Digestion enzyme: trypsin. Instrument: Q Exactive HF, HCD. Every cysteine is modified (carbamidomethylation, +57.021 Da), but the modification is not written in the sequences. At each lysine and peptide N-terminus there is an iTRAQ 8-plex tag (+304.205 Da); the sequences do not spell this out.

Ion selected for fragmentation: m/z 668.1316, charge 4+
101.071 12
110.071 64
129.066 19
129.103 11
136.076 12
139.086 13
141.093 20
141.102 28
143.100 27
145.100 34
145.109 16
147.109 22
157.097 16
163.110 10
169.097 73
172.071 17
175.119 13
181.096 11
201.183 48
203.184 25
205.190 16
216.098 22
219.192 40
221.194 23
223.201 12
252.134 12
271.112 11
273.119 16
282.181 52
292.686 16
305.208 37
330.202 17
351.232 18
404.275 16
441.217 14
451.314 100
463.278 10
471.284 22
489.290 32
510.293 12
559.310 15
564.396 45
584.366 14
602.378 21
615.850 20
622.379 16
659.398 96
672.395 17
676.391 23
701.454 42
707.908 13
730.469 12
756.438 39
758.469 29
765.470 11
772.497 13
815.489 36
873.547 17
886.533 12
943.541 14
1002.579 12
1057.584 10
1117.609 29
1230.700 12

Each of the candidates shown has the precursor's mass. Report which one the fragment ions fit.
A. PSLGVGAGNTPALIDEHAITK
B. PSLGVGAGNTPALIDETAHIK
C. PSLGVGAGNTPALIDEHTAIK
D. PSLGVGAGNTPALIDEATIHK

Which one? B, PSLGVGAGNTPALIDETAHIK. b and y ion matches: 18 for A, 22 for B, 19 for C and 20 for D.

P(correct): 0.99
Assignments: {"internal GA-CO": 101.071, "H immonium": 110.071, "internal GA": 129.066, "internal GV-CO": 129.103, "internal PA-CO": 141.102, "internal GV": 157.097, "internal PA": 169.097, "internal GN": 172.071, "internal NT": 216.098, "internal GNT": 273.119, "internal PAL": 282.181, "y3++": 351.232, "y1": 451.314, "b2-H2O": 471.284, "b2": 489.290, "internal PALID": 510.293, "y7++": 559.310, "y2": 564.396, "b3-H2O": 584.366, "b3": 602.378, "y8++": 615.850, "b4": 659.398, "y9++": 672.395, "y3": 701.454, "y10++": 707.908, "a5": 730.469, "y11++": 756.438, "b5": 758.469, "y4": 772.497, "b6": 815.489, "y5": 873.547, "b7": 886.533, "b8": 943.541, "y6": 1002.579, "b9": 1057.584, "y7": 1117.609, "y8": 1230.700}